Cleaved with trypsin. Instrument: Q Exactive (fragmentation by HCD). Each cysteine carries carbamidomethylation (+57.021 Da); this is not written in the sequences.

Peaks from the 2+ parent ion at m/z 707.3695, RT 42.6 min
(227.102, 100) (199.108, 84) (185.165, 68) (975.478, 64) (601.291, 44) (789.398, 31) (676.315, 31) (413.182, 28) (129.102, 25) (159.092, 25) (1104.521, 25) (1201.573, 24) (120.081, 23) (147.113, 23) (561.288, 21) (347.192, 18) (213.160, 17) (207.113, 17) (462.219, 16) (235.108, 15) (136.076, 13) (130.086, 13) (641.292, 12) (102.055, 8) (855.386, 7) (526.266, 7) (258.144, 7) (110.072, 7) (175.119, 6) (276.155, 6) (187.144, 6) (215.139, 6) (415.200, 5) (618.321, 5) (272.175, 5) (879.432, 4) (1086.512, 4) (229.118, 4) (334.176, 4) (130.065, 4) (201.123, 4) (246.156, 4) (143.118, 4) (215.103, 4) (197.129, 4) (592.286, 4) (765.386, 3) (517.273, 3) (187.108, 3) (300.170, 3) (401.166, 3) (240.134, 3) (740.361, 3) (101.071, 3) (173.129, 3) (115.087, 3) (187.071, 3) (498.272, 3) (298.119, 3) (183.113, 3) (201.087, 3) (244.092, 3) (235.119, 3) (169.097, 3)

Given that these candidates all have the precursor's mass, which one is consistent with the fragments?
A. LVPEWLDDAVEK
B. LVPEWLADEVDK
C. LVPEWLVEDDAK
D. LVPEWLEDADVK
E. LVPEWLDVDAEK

E, sequence LVPEWLDVDAEK.

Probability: 0.99
Matched peaks:
227.102  int(PE)
199.108  int(PE-CO)
185.165  a2
975.478  y8
601.291  y10++
789.398  y7
676.315  y6
413.182  int(PEW)
129.102  y1-H2O
159.092  imm(W)
1104.521  y9
1201.573  y10
147.113  y1
561.288  y5
347.192  y3
213.160  b2
462.219  y4
130.086  y1-NH3
641.292  int(PEWLD)
102.055  imm(E)
526.266  int(PEWL)
258.144  y2-H2O
276.155  y2
415.200  int(WLD)
272.175  int(WL-CO)
1086.512  y9-H2O
229.118  int(LD)
201.123  int(LD-CO)
215.103  int(DV)
197.129  int(VP)
592.286  y10-H2O++
187.108  int(DV-CO)
300.170  int(WL)
401.166  int(DVDA)
740.361  int(PEWLDV)
187.071  int(DA)
201.087  int(AE)